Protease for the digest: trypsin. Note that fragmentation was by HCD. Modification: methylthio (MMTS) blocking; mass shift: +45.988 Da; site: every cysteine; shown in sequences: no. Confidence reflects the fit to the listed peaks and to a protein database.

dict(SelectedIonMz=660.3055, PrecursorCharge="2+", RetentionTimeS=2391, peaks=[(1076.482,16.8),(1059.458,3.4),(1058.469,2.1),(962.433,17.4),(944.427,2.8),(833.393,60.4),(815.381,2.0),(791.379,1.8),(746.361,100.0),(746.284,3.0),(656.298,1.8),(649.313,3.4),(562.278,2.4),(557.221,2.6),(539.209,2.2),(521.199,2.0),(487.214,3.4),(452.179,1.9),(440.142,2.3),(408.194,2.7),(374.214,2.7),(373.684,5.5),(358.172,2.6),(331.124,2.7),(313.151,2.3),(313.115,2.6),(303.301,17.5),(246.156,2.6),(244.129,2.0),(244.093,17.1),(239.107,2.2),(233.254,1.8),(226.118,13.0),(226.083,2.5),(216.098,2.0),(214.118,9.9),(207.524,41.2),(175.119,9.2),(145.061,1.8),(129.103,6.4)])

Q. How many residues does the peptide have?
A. Residues: 13.

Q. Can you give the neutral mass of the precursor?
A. The neutral mass is 1318.596 Da, from (m/z − 1.00728) × 2.

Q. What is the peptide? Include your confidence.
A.
1. GSVNESPSGMQAR (99%)

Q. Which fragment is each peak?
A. 145.061 b2; 175.119 y1; 214.118 internal-VN; 216.098 internal-NE-CO; 226.083 internal-NE-H2O; 226.118 b3-H2O; 244.093 internal-NE; 244.129 b3; 246.156 y2; 313.115 internal-NES-H2O; 331.124 internal-NES; 358.172 b4; 373.684 y7(2+); 374.214 y3; 408.194 y8-H2O(2+); 487.214 b5; 557.221 b6-NH3; 562.278 y5; 649.313 y6; 746.361 y7; 815.381 y8-H2O; 833.393 y8; 944.427 y9-H2O; 962.433 y9; 1058.469 y10-H2O; 1059.458 y10-NH3; 1076.482 y10